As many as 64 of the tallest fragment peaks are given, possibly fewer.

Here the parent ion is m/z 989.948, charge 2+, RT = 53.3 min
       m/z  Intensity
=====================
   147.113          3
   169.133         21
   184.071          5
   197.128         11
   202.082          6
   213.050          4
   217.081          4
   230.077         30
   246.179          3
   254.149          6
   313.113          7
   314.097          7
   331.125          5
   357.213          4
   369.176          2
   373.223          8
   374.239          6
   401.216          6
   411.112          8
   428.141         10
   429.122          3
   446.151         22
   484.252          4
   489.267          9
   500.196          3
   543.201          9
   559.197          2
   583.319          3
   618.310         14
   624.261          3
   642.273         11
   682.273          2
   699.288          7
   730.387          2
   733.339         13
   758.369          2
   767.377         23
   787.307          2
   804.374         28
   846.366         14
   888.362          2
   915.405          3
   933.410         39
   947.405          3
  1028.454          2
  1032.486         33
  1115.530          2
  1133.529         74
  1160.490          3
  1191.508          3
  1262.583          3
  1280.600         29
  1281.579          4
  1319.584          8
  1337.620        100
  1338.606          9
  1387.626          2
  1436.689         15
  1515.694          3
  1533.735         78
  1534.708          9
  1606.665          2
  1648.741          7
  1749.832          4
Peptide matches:
- NDTDPVGFTVEADEDQVK - very high
Cleavages seen: 16 of 17 | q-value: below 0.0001 | Organism: Sordaria macrospora | Order not shown by the fragments: N1-D2
Assignments:
ion	m/z
y1	147.11
int PV-28	169.13
int PV	197.13
a2	202.08
b2-17	213.05
int DT	217.08
b2	230.08
y2	246.18
int PVG	254.15
b3-18	313.11
b3-17	314.10
b3	331.13
y3-17	357.21
int DPVG	369.18
y3	374.24
int PVGF	401.22
b4-18	428.14
b4-17	429.12
b4	446.15
y4	489.27
b5	543.20
y5	618.31
b6-18	624.26
b6	642.27
b7-17	682.27
b7	699.29
y6	733.34
y14-18(2+)	758.37
y14(2+)	767.38
y7	804.37
b8	846.37
y8-18	915.41
y8	933.41
b9	947.41
y9	1032.49
y10-18	1115.53
y10	1133.53
y11-18	1262.58
y11	1280.60
y12	1337.62
y13	1436.69
y14	1533.74
y16	1749.83

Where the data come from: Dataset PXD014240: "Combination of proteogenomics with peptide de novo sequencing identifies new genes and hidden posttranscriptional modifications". Sample from Sordaria macrospora. Sample details: strain: R19027 (wild type); genotype: wild type; genome: PRJNA391581; material: mycelium; time: 7 days; medium: BMM liquid medium; method: trypsin digestion, pH 8. Proteins were cut into peptides with trypsin.